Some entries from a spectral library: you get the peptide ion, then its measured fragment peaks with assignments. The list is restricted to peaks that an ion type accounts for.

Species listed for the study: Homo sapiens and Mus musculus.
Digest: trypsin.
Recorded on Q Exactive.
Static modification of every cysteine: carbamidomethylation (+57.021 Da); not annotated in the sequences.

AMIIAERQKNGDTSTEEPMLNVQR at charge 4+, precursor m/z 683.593
201.105/0.24 PM-CO internal
203.084/0.35 b2
228.134/0.05 LN internal
229.100/0.18 PM internal
231.097/0.05 TE internal
241.082/0.07 EE-H2O internal
259.093/0.06 EE internal
303.177/0.11 y2
316.168/0.38 b3
342.183/0.05 PML internal
402.246/0.16 y3
429.236/0.81 y7^2+
499.263/0.07 y4-NH3
516.289/0.66 y4
629.372/0.88 y5
664.342/0.05 b12^2+
749.376/0.05 b14-H2O^2+
749.879/0.06 b14-H2O^2+ isotope
760.412/0.38 y6
785.432/0.08 b7
799.905/0.12 b15-H2O^2+
840.435/0.08 y7-NH3
857.464/1.00 y7
864.420/0.09 b16-H2O^2+
873.426/0.17 b16^2+
873.926/0.25 b16^2+ isotope
913.486/0.09 b8
928.945/0.07 b17-H2O^2+
937.949/0.34 b17^2+
986.501/0.09 y8
How sure: firm

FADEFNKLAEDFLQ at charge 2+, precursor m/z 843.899
120.081/1.00 Imm-F
130.050/0.49 y1-NH3
147.076/0.85 y1
191.118/0.13 a2
219.112/0.19 b2
242.149/0.10 y2-H2O
243.133/0.06 y2-NH3
260.160/0.39 y2
316.114/0.16 ADE internal
334.138/0.13 b3
392.145/0.08 DEF internal
463.180/0.10 b4
640.791/0.07 b11^2+
818.400/0.18 y7-NH3
947.450/0.07 b8-H2O
965.474/0.16 b8
1036.510/0.09 b9
1165.555/0.08 b10
1280.574/0.26 b11
1427.644/0.09 b12
How sure: good

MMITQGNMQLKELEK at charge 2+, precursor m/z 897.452
129.102/0.98 y1-H2O
147.112/0.30 y1
235.092/0.61 a2
258.144/0.20 y2-H2O
263.088/1.00 b2
376.172/0.24 b3
459.208/0.15 b4-H2O
518.285/0.19 y4
646.377/0.27 y5
709.870/0.50 y12^2+
766.405/0.33 y13^2+
831.932/0.16 y14^2+
888.441/0.43 p-H2O^2+
1189.625/0.65 y10
1300.662/0.24 y11-NH3
1418.748/0.56 y12
1518.753/0.16 b13
How sure: firm

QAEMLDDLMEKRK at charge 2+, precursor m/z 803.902
129.102/0.16 y1-H2O
172.107/0.16 a2
182.092/0.09 b2-H2O
183.076/0.09 b2-NH3
200.103/0.19 b2
303.213/0.12 y2
311.134/0.10 b3-H2O
312.118/0.20 b3-NH3
329.144/0.26 b3
431.305/0.12 y3
443.157/0.16 b4-NH3
460.182/0.07 b4
556.237/0.06 b5-NH3
560.350/0.11 y4
574.311/0.05 y9^2+
691.387/0.09 y5
730.844/0.12 b12^2+
731.344/0.18 y12-NH3^2+
794.893/0.52 p-H2O^2+
795.391/1.00 p-NH3^2+
919.501/0.24 y7
1017.501/0.05 y8-NH3
1034.531/0.32 y8
1147.614/0.19 y9
1278.651/0.13 y10
1407.706/0.14 y11
How sure: firm

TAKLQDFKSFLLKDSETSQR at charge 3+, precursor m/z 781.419
173.092/0.14 b2
175.119/0.26 y1
200.138/0.15 AK internal
301.186/0.20 b3
396.261/0.14 b4-H2O
414.269/0.36 b4
475.729/0.36 y8^2+
491.258/0.20 y4
532.273/0.14 y9^2+
620.298/0.12 y5
657.353/0.12 b6
705.865/0.14 y12^2+
707.331/0.58 y6
724.054/0.68 y18^3+
747.737/0.12 y19^3+
775.744/0.19 p-NH3^3+
822.357/1.00 y7
843.449/0.38 y14^2+
900.956/0.34 y15^2+
950.454/0.82 y8
955.985/0.16 y16-H2O^2+
956.481/0.44 y16-NH3^2+
964.986/0.53 y16^2+
1021.531/0.91 y17^2+
1063.536/0.51 y9
1085.570/0.23 y18^2+
1176.630/0.16 y10
1279.717/0.12 b11
1392.785/0.15 b12
1410.730/0.17 y12
How sure: firm